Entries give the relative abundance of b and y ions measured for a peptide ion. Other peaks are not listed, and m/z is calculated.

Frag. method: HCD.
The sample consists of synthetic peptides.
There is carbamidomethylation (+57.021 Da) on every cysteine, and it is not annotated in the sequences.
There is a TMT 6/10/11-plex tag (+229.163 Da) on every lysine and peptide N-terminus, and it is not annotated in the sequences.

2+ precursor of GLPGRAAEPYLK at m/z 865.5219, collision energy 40
287.19, 69 [b1]; 376.28, 88 [y1]; 400.28, 100 [b2]
489.36, 35 [y2]; 491.29, 15 [b8^2+]; 497.33, 4 [b3]
539.81, 5 [b9^2+]; 554.35, 7 [b4]; 621.35, 10 [b10^2+]
652.42, 5 [y3]; 665.89, 13 [y10^2+]; 677.89, 3 [b11^2+]
710.45, 20 [b5]; 749.48, 94 [y4]; 781.49, 5 [b6]
852.53, 8 [b7]; 878.52, 11 [y5]; 949.56, 12 [y6]
981.57, 57 [b8]; 1020.59, 12 [y7]; 1241.68, 11 [b10]
1330.77, 16 [y10]; 1354.77, 12 [b11]

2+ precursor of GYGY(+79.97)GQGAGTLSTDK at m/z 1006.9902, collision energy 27
287.19, 9 [b1]; 376.28, 100 [y1]; 450.26, 17 [b2]
491.30, 11 [y2]; 507.28, 4 [b3]; 592.35, 11 [y3]
679.38, 23 [y4]; 750.31, 12 [b4]; 792.47, 9 [y5]
807.33, 6 [b5]; 863.90, 5 [y14^2+]; 893.51, 6 [y6]
935.39, 17 [b6]; 950.54, 20 [y7]; 992.41, 8 [b7]
1021.57, 8 [y8]; 1063.44, 15 [b8]; 1078.59, 17 [y9]
1120.47, 4 [b9]; 1206.65, 3 [y10]; 1263.67, 7 [y11]
1334.60, 6 [b11]; 1506.70, 3 [y12]; 1563.73, 5 [y13]
1637.70, 33 [b14]; 1726.79, 3 [y14]

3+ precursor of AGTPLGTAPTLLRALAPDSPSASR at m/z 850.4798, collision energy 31
175.12, 4 [y1]; 301.21, 6 [b1]; 358.23, 2 [b2]
459.28, 19 [b3]; 517.27, 2 [y5]; 604.30, 66 [y6]
669.41, 3 [b5]; 719.33, 1 [y7]; 726.43, 1 [b6]
739.95, 6 [b13^2+]; 775.47, 1 [b14^2+]; 816.38, 8 [y8]
826.46, 4 [y16^2+]; 827.48, 3 [b7]; 832.01, 4 [b15^2+]
861.98, 2 [y17^2+]; 867.53, 10 [b16^2+]; 887.42, 5 [y9]
898.52, 8 [b8]; 912.50, 1 [y18^2+]; 941.01, 5 [y19^2+]
973.57, 100 [b18^2+]; 997.56, 2 [y20^2+]; 1000.51, 4 [y10]
1017.08, 5 [b19^2+]; 1046.08, 32 [y21^2+]; 1071.54, 5 [y11]
1096.62, 4 [b10]; 1109.13, 2 [b21^2+]; 1125.12, 12 [y23^2+]
1144.64, 2 [b22^2+]; 1188.16, 6 [b23^2+]; 1209.70, 1 [b11]

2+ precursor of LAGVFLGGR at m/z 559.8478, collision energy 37
175.12, 52 [y1]; 232.14, 5 [y2]; 289.16, 10 [y3]
343.25, 57 [b1]; 402.25, 10 [y4]; 414.29, 25 [b2]
471.31, 37 [b3]; 549.31, 12 [y5]; 570.38, 91 [b4]
648.38, 7 [y6]; 705.40, 35 [y7]; 717.45, 100 [b5]
776.44, 87 [y8]; 830.53, 26 [b6]; 887.56, 20 [b7]

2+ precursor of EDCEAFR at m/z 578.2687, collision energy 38
175.12, 100 [y1]; 322.19, 10 [y2]; 359.21, 21 [b1]
393.22, 52 [y3]; 474.24, 69 [b2]; 522.27, 6 [y4]
634.27, 27 [b3]; 682.30, 67 [y5]; 763.31, 70 [b4]
797.32, 20 [y6]; 834.35, 67 [b5]; 981.42, 18 [b6]

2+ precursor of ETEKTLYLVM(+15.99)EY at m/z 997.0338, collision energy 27
311.12, 1 [y2]; 359.21, 4 [b1]; 458.16, 14 [y3]
557.23, 4 [y4]; 580.85, 14 [b6^2+]; 589.30, 5 [b3]
662.38, 43 [b7^2+]; 670.31, 2 [y5]; 718.92, 79 [b8^2+]
768.46, 94 [b9^2+]; 833.37, 2 [y6]; 841.98, 43 [b10^2+]
906.50, 100 [b11^2+]; 946.56, 4 [b4]; 1047.61, 5 [b5]
1160.69, 13 [b6]; 1323.76, 15 [b7]; 1404.76, 2 [y9]
1436.84, 15 [b8]; 1535.91, 14 [b9]; 1634.85, 1 [y11]

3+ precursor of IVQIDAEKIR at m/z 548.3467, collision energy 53
175.12, 66 [y1]; 288.20, 10 [y2]; 323.23, 4 [y3^2+]
343.25, 100 [b1]; 423.27, 12 [y5^2+]; 442.32, 61 [b2]
570.38, 33 [b3]; 645.46, 4 [y3]; 683.47, 3 [b4]
774.50, 2 [y4]; 798.49, 11 [b5]; 845.54, 11 [y5]
869.53, 3 [b6]; 960.57, 5 [y6]; 1073.65, 3 [y7]